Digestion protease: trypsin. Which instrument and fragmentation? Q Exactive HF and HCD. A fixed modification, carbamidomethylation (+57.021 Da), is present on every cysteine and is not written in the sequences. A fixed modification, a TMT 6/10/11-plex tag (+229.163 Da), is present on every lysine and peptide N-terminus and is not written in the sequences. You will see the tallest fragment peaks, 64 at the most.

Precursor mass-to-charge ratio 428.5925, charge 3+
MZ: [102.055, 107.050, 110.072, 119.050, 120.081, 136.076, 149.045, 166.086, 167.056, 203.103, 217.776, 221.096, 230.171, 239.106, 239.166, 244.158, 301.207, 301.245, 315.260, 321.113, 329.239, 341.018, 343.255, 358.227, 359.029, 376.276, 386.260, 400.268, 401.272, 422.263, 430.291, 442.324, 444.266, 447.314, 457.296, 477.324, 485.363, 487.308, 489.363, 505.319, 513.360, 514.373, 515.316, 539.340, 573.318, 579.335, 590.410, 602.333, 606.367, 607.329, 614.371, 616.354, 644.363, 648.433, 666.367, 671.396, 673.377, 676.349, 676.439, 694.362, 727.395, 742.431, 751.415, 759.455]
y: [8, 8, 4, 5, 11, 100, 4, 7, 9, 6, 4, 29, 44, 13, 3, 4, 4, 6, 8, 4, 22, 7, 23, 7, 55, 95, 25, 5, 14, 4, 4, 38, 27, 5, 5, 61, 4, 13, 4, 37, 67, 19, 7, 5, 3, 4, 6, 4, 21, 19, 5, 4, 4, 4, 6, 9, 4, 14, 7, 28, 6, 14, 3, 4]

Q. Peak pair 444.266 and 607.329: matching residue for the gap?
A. Observed difference: 163.063. Matching residue: tyrosine (Y). Residue mass: 163.063.

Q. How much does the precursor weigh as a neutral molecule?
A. It is 1282.756 Da, since (m/z − 1.00728) × 3 gives that value.

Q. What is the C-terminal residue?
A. Lysine, symbol K.

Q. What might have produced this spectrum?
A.
* VDYSITK: confident, 98%

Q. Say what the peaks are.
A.
136.076: imm Y
376.276: y1
477.324: y2
230.171: intact tag
694.362: b4
444.266: b2
329.239: b1
607.329: b3
676.349: b4-H2O
301.245: a1
666.367: a4
590.410: y3
579.335: a3
239.166: y2 2+

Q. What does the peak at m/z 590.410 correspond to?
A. The ion at m/z 590.410 is y3, corresponding to the last 3 residues (ITK), charge 1+.